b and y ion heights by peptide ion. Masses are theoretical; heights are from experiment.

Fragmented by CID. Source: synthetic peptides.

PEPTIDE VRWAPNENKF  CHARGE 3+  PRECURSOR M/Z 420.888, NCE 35
```text
• 166.086 / 6 [y1+]
• 256.177 / 5 [b2+]
• 257.150 / 15 [b4++]
• 269.137 / 1 [y4++]
• 294.181 / 2 [y2+]
• 305.677 / 16 [b5++]
• 362.698 / 26 [b6++]
• 374.685 / 90 [y6++]
• 408.224 / 18 [y3+]
• 427.219 / 2 [b7++]
• 442.256 / 3 [b3+]
• 503.243 / 9 [y8++]
• 513.293 / 100 [b4+]
• 537.267 / 25 [y4+]
• 548.288 / 9 [b9++]
• 581.294 / 1 [y9++]
• 651.310 / 12 [y5+]
• 724.389 / 3 [b6+]
• 748.362 / 10 [y6+]
```

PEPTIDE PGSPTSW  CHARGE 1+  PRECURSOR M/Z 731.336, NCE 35
```text
• 242.114 / 7 [b3+]
• 292.129 / 25 [y2+]
• 339.166 / 10 [b4+]
• 393.177 / 6 [y3+]
• 440.214 / 10 [b5+]
• 490.230 / 100 [y4+]
• 527.246 / 48 [b6+]
• 577.262 / 38 [y5+]
• 634.283 / 5 [y6+]
```

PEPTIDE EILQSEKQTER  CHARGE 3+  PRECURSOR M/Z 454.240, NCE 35
```text
• 304.162 / 9 [y2+]
• 331.185 / 9 [y5++]
• 395.706 / 9 [y6++]
• 405.209 / 30 [y3+]
• 414.727 / 4 [b7++]
• 439.222 / 83 [y7++]
• 503.252 / 100 [y8++]
• 533.268 / 13 [y4+]
• 559.794 / 30 [y9++]
```

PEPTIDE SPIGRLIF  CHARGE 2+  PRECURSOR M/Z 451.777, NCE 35
```text
• 166.086 / 41 [y1+]
• 185.092 / 9 [b2+]
• 279.170 / 8 [y2+]
• 298.176 / 17 [b3+]
• 312.695 / 7 [b6++]
• 355.198 / 100 [b4+]
• 359.734 / 41 [y6++]
• 369.237 / 63 [b7++]
• 392.254 / 2 [y3+]
• 408.261 / 36 [y7++]
• 511.299 / 5 [b5+]
• 548.355 / 3 [y4+]
• 605.377 / 56 [y5+]
• 624.383 / 24 [b6+]
• 718.461 / 35 [y6+]
• 737.467 / 77 [b7+]
• 815.514 / 2 [y7+]
```

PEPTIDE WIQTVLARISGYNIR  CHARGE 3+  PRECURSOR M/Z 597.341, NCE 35
```text
• 283.158 / 2 [y4++]
• 300.171 / 7 [b2+]
• 355.185 / 1 [y6++]
• 402.246 / 1 [y3+]
• 411.727 / 1 [y7++]
• 428.229 / 4 [b3+]
• 484.787 / 8 [b8++]
• 489.778 / 5 [y8++]
• 525.296 / 10 [y9++]
• 529.277 / 2 [b4+]
• 541.329 / 6 [b9++]
• 565.309 / 5 [y4+]
• 581.838 / 23 [y10++]
• 584.846 / 14 [b10++]
• 622.331 / 8 [y5+]
• 628.345 / 3 [b5+]
• 631.372 / 8 [y11++]
• 681.896 / 33 [y12++]
• 694.888 / 1 [b12++]
• 709.363 / 7 [y6+]
• 741.429 / 2 [b6+]
• 745.926 / 100 [y13++]
• 751.909 / 2 [b13++]
• 802.468 / 10 [y14++]
• 808.451 / 2 [b14++]
• 812.466 / 1 [b7+]
• 822.447 / 5 [y7+]
• 968.568 / 1 [b8+]
```

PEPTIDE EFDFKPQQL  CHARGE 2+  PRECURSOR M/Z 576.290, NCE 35
```text
• 260.160 / 22 [y2+]
• 277.118 / 10 [b2+]
• 380.721 / 2 [y6++]
• 388.219 / 1 [y3+]
• 392.145 / 5 [b3+]
• 438.235 / 11 [y7++]
• 446.714 / 15 [b7++]
• 485.272 / 98 [y4+]
• 510.743 / 36 [b8++]
• 511.769 / 16 [y8++]
• 539.214 / 14 [b4+]
• 613.367 / 100 [y5+]
• 667.309 / 10 [b5+]
• 760.435 / 24 [y6+]
• 875.462 / 48 [y7+]
• 892.420 / 13 [b7+]
• 1020.479 / 2 [b8+]
```

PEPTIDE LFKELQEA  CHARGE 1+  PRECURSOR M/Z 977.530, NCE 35
```text
• 347.156 / 8 [y3+]
• 518.297 / 19 [b4+]
• 631.381 / 56 [b5+]
• 759.440 / 43 [b6+]
• 864.446 / 1 [y7+]
• 888.483 / 100 [b7+]
```

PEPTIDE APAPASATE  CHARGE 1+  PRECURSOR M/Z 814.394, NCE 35
```text
• 249.108 / 1 [y2+]
• 337.187 / 6 [b4+]
• 407.177 / 3 [y4+]
• 408.224 / 6 [b5+]
• 495.256 / 5 [b6+]
• 566.293 / 20 [b7+]
• 575.267 / 100 [y6+]
• 646.304 / 15 [y7+]
• 667.341 / 10 [b8+]
• 743.357 / 4 [y8+]
```

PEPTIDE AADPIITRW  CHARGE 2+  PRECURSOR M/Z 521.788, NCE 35
```text
• 205.097 / 20 [y1+]
• 258.108 / 33 [b3+]
• 355.161 / 3 [b4+]
• 361.198 / 11 [y2+]
• 393.237 / 100 [y6++]
• 419.743 / 15 [b8++]
• 450.751 / 80 [y7++]
• 462.246 / 36 [y3+]
• 468.245 / 14 [b5+]
• 486.269 / 2 [y8++]
• 575.330 / 27 [y4+]
• 581.329 / 25 [b6+]
• 682.377 / 7 [b7+]
• 688.414 / 7 [y5+]
• 785.467 / 76 [y6+]
• 838.478 / 43 [b8+]
• 900.494 / 21 [y7+]
```

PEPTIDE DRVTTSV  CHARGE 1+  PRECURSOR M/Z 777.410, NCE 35
```text
• 272.135 / 3 [b2+]
• 371.204 / 3 [b3+]
• 407.214 / 1 [y4+]
• 472.251 / 1 [b4+]
• 506.282 / 1 [y5+]
• 573.299 / 2 [b5+]
• 660.331 / 8 [b6+]
• 662.383 / 100 [y6+]
```

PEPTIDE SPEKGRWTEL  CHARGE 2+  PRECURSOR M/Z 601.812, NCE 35
```text
• 185.092 / 7 [b2+]
• 250.129 / 1 [b5++]
• 261.145 / 2 [y2+]
• 314.135 / 21 [b3+]
• 328.180 / 2 [b6++]
• 352.690 / 4 [y5++]
• 362.192 / 3 [y3+]
• 381.201 / 3 [y6++]
• 421.219 / 4 [b7++]
• 442.230 / 16 [b4+]
• 445.248 / 21 [y7++]
• 471.743 / 25 [b8++]
• 499.251 / 5 [b5+]
• 509.769 / 26 [y8++]
• 536.265 / 100 [b9++]
• 548.271 / 3 [y4+]
• 558.296 / 51 [y9++]
• 655.352 / 8 [b6+]
• 704.373 / 7 [y5+]
• 761.394 / 75 [y6+]
• 841.432 / 6 [b7+]
• 889.489 / 50 [y7+]
• 942.479 / 7 [b8+]
• 1018.532 / 16 [y8+]
• 1071.522 / 2 [b9+]
```

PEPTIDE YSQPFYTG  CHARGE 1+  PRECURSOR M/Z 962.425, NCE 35
```text
• 340.150 / 3 [y3+]
• 584.271 / 100 [y5+]
• 623.282 / 10 [b5+]
• 712.330 / 12 [y6+]
• 786.346 / 54 [b6+]
• 799.362 / 2 [y7+]
• 887.393 / 38 [b7+]
```